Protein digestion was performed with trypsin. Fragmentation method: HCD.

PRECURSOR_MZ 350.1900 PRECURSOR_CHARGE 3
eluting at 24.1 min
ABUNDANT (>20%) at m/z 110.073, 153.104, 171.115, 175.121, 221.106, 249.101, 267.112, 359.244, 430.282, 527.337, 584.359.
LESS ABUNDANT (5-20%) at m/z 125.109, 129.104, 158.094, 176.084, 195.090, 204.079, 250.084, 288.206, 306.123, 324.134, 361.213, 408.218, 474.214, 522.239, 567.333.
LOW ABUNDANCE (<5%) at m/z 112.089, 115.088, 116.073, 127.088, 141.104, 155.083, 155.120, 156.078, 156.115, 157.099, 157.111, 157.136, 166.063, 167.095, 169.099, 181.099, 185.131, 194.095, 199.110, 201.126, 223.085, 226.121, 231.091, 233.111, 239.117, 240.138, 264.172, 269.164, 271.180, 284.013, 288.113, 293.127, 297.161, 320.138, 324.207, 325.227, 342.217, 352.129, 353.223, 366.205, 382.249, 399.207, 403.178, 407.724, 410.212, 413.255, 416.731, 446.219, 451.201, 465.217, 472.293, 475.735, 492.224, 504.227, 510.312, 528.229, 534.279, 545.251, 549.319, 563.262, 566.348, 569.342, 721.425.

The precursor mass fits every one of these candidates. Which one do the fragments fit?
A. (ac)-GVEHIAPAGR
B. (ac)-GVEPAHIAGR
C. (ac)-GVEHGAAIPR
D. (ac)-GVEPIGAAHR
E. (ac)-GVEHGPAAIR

The peptide is (ac)-GVEHGPAAIR (E). Matches among the b and y ions: 6 for A, 3 for B, 9 for C, 3 for D and 12 for E.

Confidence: confident, 99%
Identified fragments: Imm-H 110.07 | Imm-R-NH3 112.09 | int. GP-CO 127.09 | int. PA-CO 141.10 | int. GP 155.08 | y1-H2O 157.11 | int. AI-CO 157.14 | y1-NH3 158.09 | int. HG-CO 167.10 | int. PA 169.10 | a2 171.12 | y1 175.12 | b2-H2O 181.10 | int. AI 185.13 | int. HG 195.09 | b2 199.11 | int. GPA 226.12 | b4 2+ 233.11 | int. EH-CO 239.12 | int. PAA 240.14 | int. EH-H2O 249.10 | y5 2+ 264.17 | int. EH 267.11 | y2-NH3 271.18 | y2 288.21 | int. GPAA 297.16 | int. EHG-H2O 306.12 | int. EHG 324.13 | y3-NH3 342.22 | int. PAAI 353.22 | y3 359.24 | y7 2+ 361.21 | y4-NH3 413.26 | y8-H2O 2+ 416.73 | y4 430.28 | b4 465.22 | b5-H2O 504.23 | y5-NH3 510.31 | b5 522.24 | y5 527.34 | y6-NH3 567.33 | y6 584.36 | y7 721.43